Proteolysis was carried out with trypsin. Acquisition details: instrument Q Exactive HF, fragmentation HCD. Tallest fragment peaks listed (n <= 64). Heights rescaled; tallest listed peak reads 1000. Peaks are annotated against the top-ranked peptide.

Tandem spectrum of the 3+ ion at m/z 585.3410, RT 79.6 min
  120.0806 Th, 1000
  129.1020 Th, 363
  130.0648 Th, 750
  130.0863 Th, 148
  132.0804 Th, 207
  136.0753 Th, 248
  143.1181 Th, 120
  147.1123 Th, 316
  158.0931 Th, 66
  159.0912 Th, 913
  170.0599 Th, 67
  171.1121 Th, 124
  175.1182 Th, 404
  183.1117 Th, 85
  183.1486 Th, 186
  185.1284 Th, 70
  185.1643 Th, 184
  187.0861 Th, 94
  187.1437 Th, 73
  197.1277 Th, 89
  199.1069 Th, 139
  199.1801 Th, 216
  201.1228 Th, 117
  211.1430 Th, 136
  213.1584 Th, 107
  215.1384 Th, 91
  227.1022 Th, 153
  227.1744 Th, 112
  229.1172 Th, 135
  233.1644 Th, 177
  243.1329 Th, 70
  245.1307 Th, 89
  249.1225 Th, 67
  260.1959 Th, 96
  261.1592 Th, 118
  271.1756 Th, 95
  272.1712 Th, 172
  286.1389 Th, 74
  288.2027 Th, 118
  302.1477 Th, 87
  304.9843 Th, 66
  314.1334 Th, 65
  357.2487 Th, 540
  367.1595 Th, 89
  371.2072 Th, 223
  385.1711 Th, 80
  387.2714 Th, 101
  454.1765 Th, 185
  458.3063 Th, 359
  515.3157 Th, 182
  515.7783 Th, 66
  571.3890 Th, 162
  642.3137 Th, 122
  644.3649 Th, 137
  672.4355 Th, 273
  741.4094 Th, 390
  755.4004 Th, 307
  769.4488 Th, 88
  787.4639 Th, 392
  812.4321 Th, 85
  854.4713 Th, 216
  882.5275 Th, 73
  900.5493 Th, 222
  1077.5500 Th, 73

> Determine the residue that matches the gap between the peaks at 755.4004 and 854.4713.
The difference is 99.0709, which corresponds to valine (V), residue mass 99.0684.

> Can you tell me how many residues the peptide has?
16 amino acid residues.

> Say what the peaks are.
- y(1), 175.1182
- y(2), 288.2027
- y(3), 387.2714
- y(4), 458.3063
- y(5), 571.3890
- y(6), 672.4355
- y(7), 787.4639
- y(8), 900.5493
- b(3), 371.2072
- b(6), 642.3137
- b(7), 755.4004
- b(8), 854.4713
- y(1)-17, 158.0931
- y(2)-17, 271.1756
- y(7)-18, 769.4488
- y(8)-18, 882.5275
- b(2)-18^2, 120.0806
- internal-DGL, 286.1389

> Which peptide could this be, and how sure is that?
1. KQNVDGLVLDTLAVIR (99%)